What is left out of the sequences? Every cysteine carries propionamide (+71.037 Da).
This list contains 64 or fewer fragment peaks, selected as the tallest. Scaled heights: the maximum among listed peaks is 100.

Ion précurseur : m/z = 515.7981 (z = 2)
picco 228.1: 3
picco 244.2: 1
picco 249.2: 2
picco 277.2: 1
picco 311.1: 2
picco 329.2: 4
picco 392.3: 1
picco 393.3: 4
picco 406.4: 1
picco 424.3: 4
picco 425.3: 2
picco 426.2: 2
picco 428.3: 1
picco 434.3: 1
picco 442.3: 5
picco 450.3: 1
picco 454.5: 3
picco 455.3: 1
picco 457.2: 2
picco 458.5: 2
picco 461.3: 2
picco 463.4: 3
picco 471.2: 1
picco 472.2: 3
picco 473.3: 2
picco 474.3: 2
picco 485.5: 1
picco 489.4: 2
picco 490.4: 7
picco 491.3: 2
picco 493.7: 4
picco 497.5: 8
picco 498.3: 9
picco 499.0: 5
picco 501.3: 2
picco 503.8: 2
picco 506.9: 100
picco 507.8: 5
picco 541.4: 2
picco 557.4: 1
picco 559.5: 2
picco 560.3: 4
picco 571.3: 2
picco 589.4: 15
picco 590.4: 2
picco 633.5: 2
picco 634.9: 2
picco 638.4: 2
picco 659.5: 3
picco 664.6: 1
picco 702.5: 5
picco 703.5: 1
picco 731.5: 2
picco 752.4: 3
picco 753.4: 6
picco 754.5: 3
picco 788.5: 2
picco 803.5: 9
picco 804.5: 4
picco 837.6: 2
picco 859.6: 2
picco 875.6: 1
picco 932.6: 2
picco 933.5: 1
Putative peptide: LNTIVTQNK
Match probability: 0.98
PTMs: none | Elemental formula: C44H79N13O15 | Calculated monoisotopic mass: 1029.5819 Da | Precursor mass error: -0.2 ppm | Bond coverage: 4 of 8 | Precursor neutral mass: 1029.582 Da | Order not shown by the fragments: L1-N2, T6-K9
Interpreted peaks:
490.4  y4
589.4  y5 +V
702.5  y6 +I
803.5  y7 +T
228.1  b2 +LN
329.2  b3 +T
442.3  b4 +I
541.4  b5 +V
472.2  y4-H2O
571.3  y5-H2O
424.3  b4-H2O
752.4  b7-H2O
753.4  b7-NH3
506.9  prec-H2O^2
491.3  y4 iso1
590.4  y5 iso1
703.5  y6 iso1
754.5  b7-NH3 iso1
804.5  y7 iso1

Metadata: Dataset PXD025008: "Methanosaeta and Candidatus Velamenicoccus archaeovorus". Sample conditions: run type: fraction series; organism: Methanosaeta and Candidatus Velamenicoccus archaeovorus (enrichment culture); material: cells; medium: methanogenic medium with limonene as carbon source; fraction: gel slice 01. The enzyme used for digestion was trypsin. Spectra were acquired by CID fragmentation; the instrument was LTQ Orbitrap Velos. Low-resolution MS/MS; allow 0.5 m/z on fragment masses.